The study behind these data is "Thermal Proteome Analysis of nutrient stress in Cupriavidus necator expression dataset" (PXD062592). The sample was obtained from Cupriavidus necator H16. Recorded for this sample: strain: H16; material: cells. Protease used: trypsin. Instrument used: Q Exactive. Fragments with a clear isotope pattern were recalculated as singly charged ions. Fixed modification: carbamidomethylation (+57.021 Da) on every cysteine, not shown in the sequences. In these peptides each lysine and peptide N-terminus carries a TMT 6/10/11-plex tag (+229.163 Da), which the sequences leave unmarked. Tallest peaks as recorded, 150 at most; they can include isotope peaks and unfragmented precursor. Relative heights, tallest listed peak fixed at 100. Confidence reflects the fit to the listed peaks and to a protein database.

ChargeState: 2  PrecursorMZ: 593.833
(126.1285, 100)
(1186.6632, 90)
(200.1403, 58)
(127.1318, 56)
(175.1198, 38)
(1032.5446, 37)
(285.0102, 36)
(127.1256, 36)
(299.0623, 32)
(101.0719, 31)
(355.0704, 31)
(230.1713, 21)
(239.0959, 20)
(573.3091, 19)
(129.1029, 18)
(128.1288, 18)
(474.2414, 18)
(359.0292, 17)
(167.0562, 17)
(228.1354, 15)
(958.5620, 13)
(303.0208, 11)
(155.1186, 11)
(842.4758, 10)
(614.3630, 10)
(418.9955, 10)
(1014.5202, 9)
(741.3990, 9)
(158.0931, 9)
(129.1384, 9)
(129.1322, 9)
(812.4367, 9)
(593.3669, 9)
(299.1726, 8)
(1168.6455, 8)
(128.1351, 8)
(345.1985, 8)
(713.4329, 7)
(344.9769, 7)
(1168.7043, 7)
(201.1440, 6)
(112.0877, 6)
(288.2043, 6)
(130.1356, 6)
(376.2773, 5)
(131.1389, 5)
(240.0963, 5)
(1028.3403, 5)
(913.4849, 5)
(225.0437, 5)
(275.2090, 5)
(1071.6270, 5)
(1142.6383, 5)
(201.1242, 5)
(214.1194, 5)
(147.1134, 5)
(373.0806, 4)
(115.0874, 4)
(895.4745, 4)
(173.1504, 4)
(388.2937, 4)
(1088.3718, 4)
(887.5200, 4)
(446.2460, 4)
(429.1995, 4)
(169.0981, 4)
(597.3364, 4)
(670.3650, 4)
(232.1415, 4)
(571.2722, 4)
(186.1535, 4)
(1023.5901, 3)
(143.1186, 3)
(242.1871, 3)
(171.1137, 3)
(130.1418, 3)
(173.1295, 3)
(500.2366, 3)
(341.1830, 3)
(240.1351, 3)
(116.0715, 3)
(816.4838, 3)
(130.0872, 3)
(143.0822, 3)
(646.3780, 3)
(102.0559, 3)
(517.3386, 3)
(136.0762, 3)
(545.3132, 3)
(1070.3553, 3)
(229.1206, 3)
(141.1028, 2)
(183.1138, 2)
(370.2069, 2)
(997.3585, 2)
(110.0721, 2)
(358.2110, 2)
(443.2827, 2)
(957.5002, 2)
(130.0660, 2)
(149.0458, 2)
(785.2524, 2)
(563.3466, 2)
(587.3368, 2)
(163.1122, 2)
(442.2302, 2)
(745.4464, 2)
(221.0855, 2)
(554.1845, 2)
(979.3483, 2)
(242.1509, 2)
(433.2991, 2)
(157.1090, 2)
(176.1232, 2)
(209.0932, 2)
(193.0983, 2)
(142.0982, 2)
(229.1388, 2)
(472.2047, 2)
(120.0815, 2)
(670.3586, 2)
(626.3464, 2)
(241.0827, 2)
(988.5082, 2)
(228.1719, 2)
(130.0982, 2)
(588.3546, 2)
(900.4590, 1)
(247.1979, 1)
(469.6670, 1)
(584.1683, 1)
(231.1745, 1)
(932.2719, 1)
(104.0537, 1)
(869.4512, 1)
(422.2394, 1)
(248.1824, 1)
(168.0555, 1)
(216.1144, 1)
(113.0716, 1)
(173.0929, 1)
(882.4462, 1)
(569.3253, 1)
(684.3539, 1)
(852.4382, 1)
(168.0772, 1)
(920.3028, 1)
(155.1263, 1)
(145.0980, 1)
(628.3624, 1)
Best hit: DEVPAATVR
Certainty: 99%
Modifications: only the fixed ones | Molecular formula: C48[13C]4H88N13[15N]O17 | Share of listed intensity explained: 46% | Species: Cupriavidus necator | Order not fixed by the main ion series: none
Assignments:
imm(E): 102.0559
imm(R-NH3): 112.0877
reporter ion: 126.1285
reporter ion: 127.1256
reporter ion: 127.1318
reporter ion: 128.1288
reporter ion: 128.1351
reporter ion: 129.1322
reporter ion: 129.1384
reporter ion: 130.1356
reporter ion: 130.1418
reporter ion: 131.1389
y1-H2O: 157.1090
y1-NH3: 158.0931
y1: 175.1198
y1 isotope: 176.1232
tag ion: 230.1713
tag ion isotope: 231.1745
internal PAA: 240.1351
y6-NH3²⁺: 299.1726
internal PAAT: 341.1830
b1: 345.1985
y3-NH3: 358.2110
a2: 446.2460
b2: 474.2414
a3: 545.3132
b3: 573.3091
y6-NH3: 597.3364
y6: 614.3630
b4: 670.3650
y7: 713.4329
b5: 741.3990
b6: 812.4367
y8: 842.4758
b7-H2O: 895.4745
b7: 913.4849
prec: 1186.6632